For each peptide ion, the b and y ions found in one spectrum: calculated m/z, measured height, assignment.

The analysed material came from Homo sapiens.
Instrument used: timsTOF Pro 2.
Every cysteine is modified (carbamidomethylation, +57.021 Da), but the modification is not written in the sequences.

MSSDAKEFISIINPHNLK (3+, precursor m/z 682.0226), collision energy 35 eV
304.679  13 "y5++" | 306.112  12 "b3" | 361.701  17 "y6++" | 374.240  32 "y3" | 418.243  33 "y7++" |
421.139  28 "b4" | 448.695  32 "b8++" | 474.785  41 "y8++" | 492.176  16 "b5" | 511.299  50 "y4" |
518.301  12 "y9++" | 548.753  39 "b10++" | 605.295  16 "b11++" | 608.352  100 "y5" | 712.898  11 "y12++" |
722.394  41 "y6" | 749.313  26 "b7" | 776.946  13 "y13++" | 812.464  44 "y14++" | 835.478  39 "y7" |
896.382  26 "b8" | 948.562  7 "y8" | 957.010  20 "y17++" | 1009.466  29 "b9" | 1035.595  21 "y9" |
1096.498  14 "b10" | 1148.679  6 "y10" | 1209.582  51 "b11" | 1295.747  16 "y11" | 1424.790  6 "y12"

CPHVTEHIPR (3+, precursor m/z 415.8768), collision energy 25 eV
258.091  52 "b2" | 261.661  61 "y4++" | 272.172  28 "y2" | 326.182  100 "y5++" | 385.256  39 "y3" |
494.770  58 "y8++" | 522.315  45 "y4" | 543.296  10 "y9++" | 595.266  50 "b5" | 651.357  28 "y5" |
724.308  27 "b6" | 752.405  10 "y6"

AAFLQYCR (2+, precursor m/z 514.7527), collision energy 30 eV
290.150  42 "b3" | 335.150  43 "y2" | 403.234  32 "b4" | 498.213  70 "y3" | 626.271  100 "y4" |
739.356  44 "y5" | 886.424  34 "y6" | 957.461  16 "y7"

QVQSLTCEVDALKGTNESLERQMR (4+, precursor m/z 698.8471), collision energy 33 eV
295.663  50 "y4++" | 306.159  18 "y2" | 356.193  26 "b3" | 460.243  100 "y7++" | 556.309  11 "b5" |
581.785  20 "y9++" | 590.319  36 "y4" | 632.309  23 "y10++" | 660.820  78 "y11++" | 724.867  54 "y12++" |
781.409  20 "y13++" | 816.928  48 "y14++" | 817.387  8 "b7" | 874.441  20 "y15++" | 923.976  21 "y16++" |
946.430  41 "b8" | 988.497  45 "y17++" | 1068.512  34 "y18++" | 1119.036  31 "y19++" | 1160.525  18 "b10" |
1175.578  31 "y20++" | 1219.094  46 "y21++" | 1231.562  9 "b11"

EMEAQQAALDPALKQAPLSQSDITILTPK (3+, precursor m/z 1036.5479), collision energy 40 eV
458.297  32 "y4" | 589.229  14 "b5" | 706.903  36 "y13++" | 717.287  13 "b6" | 742.422  14 "y14++" |
788.324  68 "b7" | 812.904  49 "b15++" | 848.422  59 "b16++" | 870.499  55 "y16++" | 1011.086  14 "y19++" |
1061.036  64 "b20++" | 1087.472  17 "b10" | 1125.141  43 "y21++" | 1160.660  100 "y22++" | 1196.178  43 "y23++" |
1260.208  29 "y24++" | 1324.237  54 "y25++" | 1359.755  29 "y26++" | 1382.215  30 "b26++" | 1412.800  33 "y13" |
1624.800  30 "b15"

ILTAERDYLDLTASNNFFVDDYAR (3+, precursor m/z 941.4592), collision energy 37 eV
227.175  85 "b2" | 328.223  45 "b3" | 409.219  44 "y3" | 524.246  21 "y4" | 528.303  100 "b5" |
630.786  89 "y10++" | 639.273  56 "y5" | 652.348  30 "b11++" | 674.302  48 "y11++" | 684.404  15 "b6" |
702.872  15 "b12++" | 738.342  21 "y6" | 738.391  35 "b13++" | 760.344  73 "y13++" | 781.907  70 "b14++" |
799.431  15 "b7" | 885.410  15 "y7" | 895.950  33 "b16++" | 962.494  17 "b8" | 969.484  36 "b17++" |
1032.479  47 "y8" | 1043.018  33 "b18++" | 1092.552  15 "b19++" | 1190.605  56 "b10" | 1212.559  20 "y20++" |
1260.564  35 "y10" | 1347.596  67 "y11" | 1404.737  33 "b12" | 1418.634  48 "y12" | 1475.774  15 "b13" |
1519.681  59 "y13" | 1632.765  17 "y14"

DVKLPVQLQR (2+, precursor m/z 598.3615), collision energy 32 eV
416.262  7 "y3" | 456.282  24 "b4" | 544.320  5 "y4" | 553.334  1 "b5" | 643.389  5 "y5" |
740.441  100 "y6" | 780.461  5 "b7" | 853.525  16 "y7" | 981.620  2 "y8"

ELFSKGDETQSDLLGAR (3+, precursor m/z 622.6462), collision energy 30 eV
303.168  51 "b5++" | 303.178  54 "y3" | 416.262  97 "y4" | 430.235  100 "y8++" | 504.238  55 "b9++" |
529.346  46 "y5" | 605.329  92 "b5" | 644.373  75 "y6" | 695.352  38 "y13++" | 731.405  13 "y7" |
738.868  28 "y14++" | 782.380  71 "b14++" | 859.463  50 "y8" | 906.420  26 "b8" | 960.511  46 "y9" |
1007.468  14 "b9" | 1389.697  39 "y13"

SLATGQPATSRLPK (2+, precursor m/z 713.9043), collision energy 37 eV
201.123  38 "b2" | 272.160  60 "b3" | 373.208  42 "b4" | 430.230  19 "b5" | 558.288  40 "b6" |
600.383  45 "y5" | 701.430  9 "y6" | 772.468  9 "y7" | 827.426  20 "b9" | 869.520  100 "y8" |
997.579  18 "y9" | 1054.600  43 "y10" | 1070.559  10 "b11" | 1155.648  45 "y11" | 1183.643  20 "b12" |
1226.685  8 "y12"

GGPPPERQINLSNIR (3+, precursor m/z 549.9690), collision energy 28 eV
309.156  14 "b4" | 402.246  25 "y3" | 466.751  32 "b9++" | 489.278  38 "y4" | 557.328  48 "y9++" |
602.362  22 "y5" | 670.376  100 "y11++" | 680.852  46 "b13++" | 691.352  11 "b7" | 716.405  12 "y6" |
718.902  67 "y12++" | 767.428  39 "y13++" | 829.489  12 "y7" | 957.548  11 "y8"

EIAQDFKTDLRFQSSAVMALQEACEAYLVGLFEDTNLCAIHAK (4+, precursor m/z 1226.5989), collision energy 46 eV
539.330  18 "y5" | 926.488  87 "y8" | 1027.535  18 "y9" | 1034.512  53 "b18++" | 1190.602  100 "b21++" |
1271.605  40 "y11" | 1326.625  83 "y23++" | 1552.229  35 "b27++" | 1588.779  57 "y14"